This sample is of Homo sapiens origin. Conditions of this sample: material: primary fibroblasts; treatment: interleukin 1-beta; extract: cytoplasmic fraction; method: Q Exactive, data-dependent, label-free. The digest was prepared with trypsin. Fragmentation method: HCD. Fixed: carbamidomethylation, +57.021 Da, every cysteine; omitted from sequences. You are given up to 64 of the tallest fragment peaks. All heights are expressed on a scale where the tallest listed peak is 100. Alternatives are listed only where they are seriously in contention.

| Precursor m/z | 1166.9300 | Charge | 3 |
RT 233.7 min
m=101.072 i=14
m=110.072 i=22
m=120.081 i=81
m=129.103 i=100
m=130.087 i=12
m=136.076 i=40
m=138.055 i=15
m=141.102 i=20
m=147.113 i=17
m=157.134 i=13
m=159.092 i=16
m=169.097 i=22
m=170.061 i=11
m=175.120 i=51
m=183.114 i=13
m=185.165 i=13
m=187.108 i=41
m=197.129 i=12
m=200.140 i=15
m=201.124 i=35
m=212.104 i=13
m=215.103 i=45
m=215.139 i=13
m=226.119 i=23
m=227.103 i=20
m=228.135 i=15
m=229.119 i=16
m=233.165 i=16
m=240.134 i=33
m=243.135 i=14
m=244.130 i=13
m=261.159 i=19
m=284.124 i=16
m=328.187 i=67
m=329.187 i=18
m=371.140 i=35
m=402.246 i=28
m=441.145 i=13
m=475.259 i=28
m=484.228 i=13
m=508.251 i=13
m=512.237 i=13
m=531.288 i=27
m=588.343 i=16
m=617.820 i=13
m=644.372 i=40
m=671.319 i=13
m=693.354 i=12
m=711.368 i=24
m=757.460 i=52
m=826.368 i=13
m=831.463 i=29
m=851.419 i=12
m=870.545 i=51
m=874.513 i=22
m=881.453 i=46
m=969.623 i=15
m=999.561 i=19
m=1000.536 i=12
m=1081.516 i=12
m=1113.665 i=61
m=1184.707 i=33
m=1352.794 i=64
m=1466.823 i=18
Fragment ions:
mz,ion
120.081,imm. F
328.187,b3
1352.794,y13
1113.665,y10
757.460,y6
870.545,y7
175.120,y1
215.103,b2
187.108,a2
644.372,y5
201.124,internal EV-CO
240.134,internal PAA
1184.707,y11
831.463,b7
475.259,b4
402.246,y3
531.288,y4
169.097,internal PA
141.102,internal PA-CO
227.103,internal PE
261.159,internal LF
233.165,internal LF-CO
284.124,internal GPE
229.119,internal EV
588.343,b5
200.140,internal KA
228.135,internal NL
969.623,y8
243.135,internal LE
244.130,internal KD
215.139,internal LE-CO
Candidate: DVLFLKDCVGPEVEKACAN(deam)PAAGSVILLENLR
How sure: tentative
Next best: DVLFLKDCVGPEVEKACANPAAGSVILLENLR via the M+1 peak (tentative)
Protein: Phosphoglycerate kinase 1 (PGK1, P00558)
Protein positions: 92-123
Protein's organism: Homo sapiens
Observed mass: 3497.768 Da